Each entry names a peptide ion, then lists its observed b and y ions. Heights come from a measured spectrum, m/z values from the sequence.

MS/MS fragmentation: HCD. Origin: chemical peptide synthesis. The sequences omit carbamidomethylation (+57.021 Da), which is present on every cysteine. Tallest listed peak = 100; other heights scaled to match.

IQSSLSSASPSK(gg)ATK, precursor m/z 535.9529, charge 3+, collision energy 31
147.113,12 [y1]
242.150,19 [b2]
248.160,6 [y2]
319.198,5 [y3]
329.182,6 [b3]
373.214,62 [y6²⁺]
416.214,6 [b4]
416.730,17 [y7²⁺]
452.248,4 [y8²⁺]
495.764,3 [y9²⁺]
529.298,7 [b5]
539.280,5 [y10²⁺]
616.330,6 [b6]
648.367,17 [y5]
682.854,8 [y13²⁺]
703.362,7 [b7]
745.420,100 [y6]
746.884,6 [y14²⁺]
774.399,6 [b8]
832.452,41 [y7]
903.489,15 [y8]
990.521,15 [y9]
1077.553,16 [y10]

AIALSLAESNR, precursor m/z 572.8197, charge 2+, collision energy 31
175.119,6 [y1]
185.128,58 [b2]
256.166,58 [b3]
289.162,2 [y2]
345.182,2 [y6²⁺]
369.250,4 [b4]
376.194,12 [y3]
456.282,5 [b5]
505.237,19 [y4]
576.274,53 [y5]
689.358,35 [y6]
776.390,100 [y7]
889.474,35 [y8]
960.511,70 [y9]

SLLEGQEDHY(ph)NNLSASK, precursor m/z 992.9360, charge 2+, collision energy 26
201.123,22 [b2]
234.145,35 [y2]
305.182,32 [y3]
314.207,9 [b3]
392.214,69 [y4]
443.250,8 [b4]
505.298,9 [y5]
740.791,26 [b12²⁺]
771.815,100 [y13²⁺]
797.333,8 [b13²⁺]
836.336,53 [y14²⁺]
892.878,83 [y15²⁺]
976.414,21 [y8]
1113.472,13 [y9]
1228.499,21 [y10]
1357.542,8 [y11]
1542.622,18 [y13]
1593.658,25 [b13]

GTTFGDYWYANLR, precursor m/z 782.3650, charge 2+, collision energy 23
175.119,15 [y1]
260.124,6 [b3]
288.203,11 [y2]
402.246,24 [y3]
407.193,10 [b4]
464.214,4 [b5]
473.283,43 [y4]
579.241,10 [b6]
636.346,75 [y5]
652.807,37 [y10²⁺]
703.330,38 [y11²⁺]
742.304,10 [b7]
822.426,71 [y6]
928.384,12 [b8]
985.489,46 [y7]
1091.447,4 [b9]
1100.516,28 [y8]
1157.537,100 [y9]
1162.484,4 [b10]
1304.606,23 [y10]
1405.654,7 [y11]